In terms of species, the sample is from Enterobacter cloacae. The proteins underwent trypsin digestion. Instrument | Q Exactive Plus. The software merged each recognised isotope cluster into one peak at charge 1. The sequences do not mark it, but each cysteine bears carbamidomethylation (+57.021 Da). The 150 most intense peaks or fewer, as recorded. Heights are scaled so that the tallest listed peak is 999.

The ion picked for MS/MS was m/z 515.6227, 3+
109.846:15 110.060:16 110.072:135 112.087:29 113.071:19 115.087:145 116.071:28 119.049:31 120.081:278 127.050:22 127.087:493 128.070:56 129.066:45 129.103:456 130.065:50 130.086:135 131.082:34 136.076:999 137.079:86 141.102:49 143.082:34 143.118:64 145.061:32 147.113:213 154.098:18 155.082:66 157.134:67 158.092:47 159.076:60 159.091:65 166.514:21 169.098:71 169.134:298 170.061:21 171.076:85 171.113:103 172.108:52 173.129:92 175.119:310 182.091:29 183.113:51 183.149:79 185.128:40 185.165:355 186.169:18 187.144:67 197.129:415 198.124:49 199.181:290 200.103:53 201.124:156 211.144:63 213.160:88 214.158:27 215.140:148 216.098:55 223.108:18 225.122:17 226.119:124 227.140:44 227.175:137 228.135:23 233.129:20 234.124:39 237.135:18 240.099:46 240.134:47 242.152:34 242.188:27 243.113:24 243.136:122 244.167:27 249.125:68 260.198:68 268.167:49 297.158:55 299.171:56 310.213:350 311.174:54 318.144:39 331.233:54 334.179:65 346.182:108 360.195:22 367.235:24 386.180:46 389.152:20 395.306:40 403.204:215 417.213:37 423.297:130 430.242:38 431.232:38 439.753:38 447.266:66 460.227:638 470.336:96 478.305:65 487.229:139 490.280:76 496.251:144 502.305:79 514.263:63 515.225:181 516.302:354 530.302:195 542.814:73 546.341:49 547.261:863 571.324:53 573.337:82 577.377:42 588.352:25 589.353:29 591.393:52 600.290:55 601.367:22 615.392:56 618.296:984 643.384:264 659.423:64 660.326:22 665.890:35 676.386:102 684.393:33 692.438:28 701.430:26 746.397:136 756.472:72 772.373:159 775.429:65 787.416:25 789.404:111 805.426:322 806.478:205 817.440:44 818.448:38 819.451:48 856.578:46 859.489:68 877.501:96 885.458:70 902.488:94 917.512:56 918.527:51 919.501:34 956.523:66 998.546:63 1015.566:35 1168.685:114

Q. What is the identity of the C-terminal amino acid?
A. Arginine, symbol R.

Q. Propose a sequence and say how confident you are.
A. IGYPVIIK[Carbamyl]ASGGGGGR
Match confidence: 90%
Alternative assignments: none close

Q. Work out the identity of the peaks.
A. R-NH3 immonium = 112.087, Y immonium = 136.076, Y immonium isotope = 137.079, a2 = 143.118, y1-NH3 = 158.092, b2 = 171.113, y1 = 175.119, int ASG = 216.098, int PVI = 310.213, int GYP = 318.144, b3 = 334.179, y4 = 346.182, int YPV = 360.195, y5-NH3 = 386.180, y5 = 403.204, int GYPV = 417.213, int PVII = 423.297, b4 = 431.232, y6 = 460.227, a5 = 502.305, b5 = 530.302, y7 = 547.261, y8-H2O = 600.290, a6 = 615.392, y8 = 618.296, b6 = 643.384, b7 = 756.472, y9-NH3 = 772.373, y9 = 789.404, y10-NH3 = 885.458, y10 = 902.488, y11-NH3 = 998.546, y11 = 1015.566